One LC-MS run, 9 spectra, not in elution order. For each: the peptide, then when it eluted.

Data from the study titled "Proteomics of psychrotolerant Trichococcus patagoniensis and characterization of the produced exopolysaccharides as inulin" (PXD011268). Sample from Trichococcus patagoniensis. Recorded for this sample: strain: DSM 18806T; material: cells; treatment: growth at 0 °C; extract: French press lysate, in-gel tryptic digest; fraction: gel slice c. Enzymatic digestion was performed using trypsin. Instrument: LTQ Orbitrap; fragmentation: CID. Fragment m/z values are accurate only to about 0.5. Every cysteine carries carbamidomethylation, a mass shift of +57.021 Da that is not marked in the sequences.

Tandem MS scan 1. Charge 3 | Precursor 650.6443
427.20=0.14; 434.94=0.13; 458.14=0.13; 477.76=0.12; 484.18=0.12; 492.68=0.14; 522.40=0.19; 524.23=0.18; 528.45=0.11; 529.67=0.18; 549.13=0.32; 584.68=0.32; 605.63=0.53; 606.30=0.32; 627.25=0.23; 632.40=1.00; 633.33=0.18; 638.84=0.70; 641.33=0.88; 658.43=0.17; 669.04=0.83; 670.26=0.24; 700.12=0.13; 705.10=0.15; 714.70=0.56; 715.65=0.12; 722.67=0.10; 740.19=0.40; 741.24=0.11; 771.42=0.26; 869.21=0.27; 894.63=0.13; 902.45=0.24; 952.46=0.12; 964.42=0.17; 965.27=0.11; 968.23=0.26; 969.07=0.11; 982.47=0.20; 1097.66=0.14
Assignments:
- y4, 522.40
- b10 2+, 549.13
- b11 2+, 605.63
- b12-H2O 2+, 632.40
- b6 or b12 2+, 641.33
- y5, 669.04
- b13 2+, 714.70
- y6, 740.19
- y6 M+1, 741.24
- b8, 869.21
- b16 2+, 902.45
- b9-H2O, 964.42
- b9-H2O M+1, 965.27
- b9, 982.47
- b10, 1097.66
Call: DFHSPGEVIDLAFNM(+15.99)NK - 0.99
RT: 41.9 min

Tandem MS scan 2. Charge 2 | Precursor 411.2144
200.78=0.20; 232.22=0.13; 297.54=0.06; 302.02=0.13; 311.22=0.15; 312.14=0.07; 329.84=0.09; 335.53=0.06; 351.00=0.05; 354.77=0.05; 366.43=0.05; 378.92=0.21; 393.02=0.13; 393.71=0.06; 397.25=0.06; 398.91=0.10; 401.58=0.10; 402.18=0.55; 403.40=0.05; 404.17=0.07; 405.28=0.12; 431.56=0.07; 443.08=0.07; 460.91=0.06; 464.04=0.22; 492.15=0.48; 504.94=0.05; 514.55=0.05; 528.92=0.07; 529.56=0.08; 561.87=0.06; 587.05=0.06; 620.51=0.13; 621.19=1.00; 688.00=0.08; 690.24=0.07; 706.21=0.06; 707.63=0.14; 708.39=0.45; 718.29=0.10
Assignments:
- b2, 200.78
- y2, 232.22
- a3, 302.02
- y5 2+, 311.22
- b3, 329.84
- y6 2+, 354.77
- y3, 378.92
- prec-H2O 2+, 402.18
- b4, 443.08
- y4, 492.15
- y5, 621.19
- y6-H2O, 690.24
- y6, 708.39
Call: LSEIM(+15.99)GR - 0.99
RT: 11.9 min

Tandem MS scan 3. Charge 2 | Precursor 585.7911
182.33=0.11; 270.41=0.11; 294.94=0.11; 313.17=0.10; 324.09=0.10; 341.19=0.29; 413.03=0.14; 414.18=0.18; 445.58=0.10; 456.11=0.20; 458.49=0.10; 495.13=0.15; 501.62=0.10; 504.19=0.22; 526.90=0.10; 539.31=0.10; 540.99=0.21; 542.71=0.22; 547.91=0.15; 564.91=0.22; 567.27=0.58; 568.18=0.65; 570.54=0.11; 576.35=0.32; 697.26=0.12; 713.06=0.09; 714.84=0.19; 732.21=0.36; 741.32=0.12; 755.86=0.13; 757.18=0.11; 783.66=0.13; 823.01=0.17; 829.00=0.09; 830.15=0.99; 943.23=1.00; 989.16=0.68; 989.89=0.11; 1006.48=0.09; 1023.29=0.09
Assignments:
- a3, 313.17
- b3-NH3, 324.09
- b3, 341.19
- b4, 456.11
- y4, 568.18
- prec-H2O 2+, 576.35
- y5-H2O, 697.26
- b6, 732.21
- y6, 830.15
- y7, 943.23
- b8, 989.16
Call: NLIDFEKEY - 0.99
RT: 36.5 min

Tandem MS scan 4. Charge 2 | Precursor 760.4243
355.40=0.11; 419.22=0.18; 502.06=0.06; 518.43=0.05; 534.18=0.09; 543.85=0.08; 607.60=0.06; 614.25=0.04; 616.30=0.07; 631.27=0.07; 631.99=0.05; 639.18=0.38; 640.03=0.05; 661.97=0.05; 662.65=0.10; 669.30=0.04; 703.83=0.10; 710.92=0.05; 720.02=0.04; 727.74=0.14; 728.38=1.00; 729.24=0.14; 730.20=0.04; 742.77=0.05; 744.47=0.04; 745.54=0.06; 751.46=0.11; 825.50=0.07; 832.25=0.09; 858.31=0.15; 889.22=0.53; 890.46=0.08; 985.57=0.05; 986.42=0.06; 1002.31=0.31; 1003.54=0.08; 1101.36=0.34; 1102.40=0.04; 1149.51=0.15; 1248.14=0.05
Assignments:
- y3, 419.22
- b4, 518.43
- y4, 534.18
- b5-NH3, 614.25
- b5, 631.27
- y11 2+, 639.18
- y12 2+, 703.83
- b7-NH3, 728.38
- b7-NH3 M+1, 729.24
- b7, 745.54
- prec-H2O 2+, 751.46
- y7, 832.25
- b8, 858.31
- y8, 889.22
- b9, 986.42
- y9, 1002.31
- b10, 1101.36
- b10 M+1, 1102.40
- y10, 1149.51
Call: LEKFLGGIKDM(+15.99)PR - 0.99
RT: 22.6 min

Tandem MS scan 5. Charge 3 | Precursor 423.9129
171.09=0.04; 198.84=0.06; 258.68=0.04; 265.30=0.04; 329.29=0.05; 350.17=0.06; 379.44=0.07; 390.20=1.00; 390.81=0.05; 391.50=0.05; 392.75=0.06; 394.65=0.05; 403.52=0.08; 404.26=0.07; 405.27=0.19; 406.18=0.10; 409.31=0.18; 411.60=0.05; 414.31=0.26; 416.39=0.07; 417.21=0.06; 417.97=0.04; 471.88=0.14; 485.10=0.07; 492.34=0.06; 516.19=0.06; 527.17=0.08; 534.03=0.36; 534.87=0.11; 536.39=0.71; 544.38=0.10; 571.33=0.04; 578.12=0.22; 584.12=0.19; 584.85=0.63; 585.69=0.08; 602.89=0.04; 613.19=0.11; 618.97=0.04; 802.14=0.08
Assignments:
- a2, 171.09
- y5 2+, 329.29
- y10 3+, 390.20
- y7 2+, 414.31
- y3, 416.39
- y8 2+, 471.88
- y4-NH3 or y9-H2O 2+, 527.17
- y9 2+, 536.39
- y4, 544.38
- y10 2+, 584.85
- b6, 613.19
Call: TPEDGLLQLRK - 0.99
RT: 26.6 min

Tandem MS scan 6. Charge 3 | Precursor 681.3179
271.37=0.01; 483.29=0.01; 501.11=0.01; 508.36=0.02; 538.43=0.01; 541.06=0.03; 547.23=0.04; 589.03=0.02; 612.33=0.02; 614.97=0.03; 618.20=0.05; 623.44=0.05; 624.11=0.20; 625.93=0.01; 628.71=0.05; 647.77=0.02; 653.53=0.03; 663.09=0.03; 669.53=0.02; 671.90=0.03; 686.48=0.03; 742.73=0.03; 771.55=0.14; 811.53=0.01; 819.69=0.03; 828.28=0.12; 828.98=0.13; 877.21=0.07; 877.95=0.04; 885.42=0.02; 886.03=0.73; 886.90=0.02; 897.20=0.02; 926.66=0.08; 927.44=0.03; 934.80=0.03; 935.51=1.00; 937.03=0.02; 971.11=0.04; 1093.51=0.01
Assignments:
- y9 2+, 547.23
- y5, 623.44
- y16 3+, 624.11
- y10 2+, 628.71
- y17 3+, 647.77
- y11 2+, 686.48
- y12 2+, 742.73
- y13 2+, 771.55
- y14 2+, 828.28
- y15 2+, 886.03
- y16 2+, 935.51
- y17 2+, 971.11
- y9, 1093.51
Call: TAVDNGIDYFDHADIYGR - 0.99
RT: 36.7 min

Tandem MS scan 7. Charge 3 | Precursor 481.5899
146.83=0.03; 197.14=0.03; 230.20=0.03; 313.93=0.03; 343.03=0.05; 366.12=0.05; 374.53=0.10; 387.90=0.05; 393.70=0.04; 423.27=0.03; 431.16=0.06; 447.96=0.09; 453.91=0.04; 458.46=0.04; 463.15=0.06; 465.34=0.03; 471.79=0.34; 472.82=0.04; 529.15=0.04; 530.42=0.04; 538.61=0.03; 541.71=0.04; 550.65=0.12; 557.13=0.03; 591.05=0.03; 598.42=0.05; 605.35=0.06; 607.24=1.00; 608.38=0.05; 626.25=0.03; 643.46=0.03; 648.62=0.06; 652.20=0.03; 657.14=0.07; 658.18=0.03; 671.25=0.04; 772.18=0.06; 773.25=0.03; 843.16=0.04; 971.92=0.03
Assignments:
- b3, 343.03
- b7 2+, 393.70
- y11 3+, 447.96
- y9 2+, 550.65
- y10 2+, 607.24
- b11 2+, 648.62
- y5, 657.14
- y5 M+1, 658.18
- y6, 772.18
- y6 M+1, 773.25
- y7, 843.16
Call: TKLEKADEFYAK - 0.99
RT: 16.9 min

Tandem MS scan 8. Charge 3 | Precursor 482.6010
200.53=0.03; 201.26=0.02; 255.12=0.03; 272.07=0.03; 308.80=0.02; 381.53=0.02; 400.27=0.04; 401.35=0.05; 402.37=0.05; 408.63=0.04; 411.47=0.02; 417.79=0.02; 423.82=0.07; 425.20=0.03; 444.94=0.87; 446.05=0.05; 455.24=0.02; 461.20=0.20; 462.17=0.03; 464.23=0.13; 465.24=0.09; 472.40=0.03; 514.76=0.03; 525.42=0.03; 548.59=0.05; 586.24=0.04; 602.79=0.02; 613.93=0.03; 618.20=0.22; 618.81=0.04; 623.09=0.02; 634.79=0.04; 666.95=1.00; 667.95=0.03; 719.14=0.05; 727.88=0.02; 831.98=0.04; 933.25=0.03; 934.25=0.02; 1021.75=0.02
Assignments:
- y3 2+, 200.53
- y3, 400.27
- b4, 425.20
- y11 3+, 444.94
- b9-H2O 2+, 514.76
- y10 2+, 618.20
- y11 2+, 666.95
- b6, 719.14
Call: IPDVM(+15.99)FIVDPRK - 0.98
RT: 35.1 min

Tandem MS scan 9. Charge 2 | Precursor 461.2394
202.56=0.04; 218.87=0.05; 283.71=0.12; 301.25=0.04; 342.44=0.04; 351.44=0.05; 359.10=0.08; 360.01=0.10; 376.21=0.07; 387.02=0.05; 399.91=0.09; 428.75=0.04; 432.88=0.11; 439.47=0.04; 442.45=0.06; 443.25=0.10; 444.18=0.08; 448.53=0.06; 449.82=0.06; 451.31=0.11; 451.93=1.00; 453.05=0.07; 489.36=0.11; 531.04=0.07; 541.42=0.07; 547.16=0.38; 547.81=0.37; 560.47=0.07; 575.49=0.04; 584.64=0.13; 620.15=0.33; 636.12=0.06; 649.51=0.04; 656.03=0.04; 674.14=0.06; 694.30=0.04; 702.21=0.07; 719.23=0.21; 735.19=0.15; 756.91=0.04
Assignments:
- y3-NH3, 359.10
- y6 2+, 360.01
- y3, 376.21
- b4, 432.88
- prec-H2O 2+, 451.93
- y4, 489.36
- y5, 620.15
- b6-H2O, 656.03
- b6, 674.14
- y6-NH3, 702.21
- y6, 719.23
Call: DSVMLQTK - 0.95
RT: 16.3 min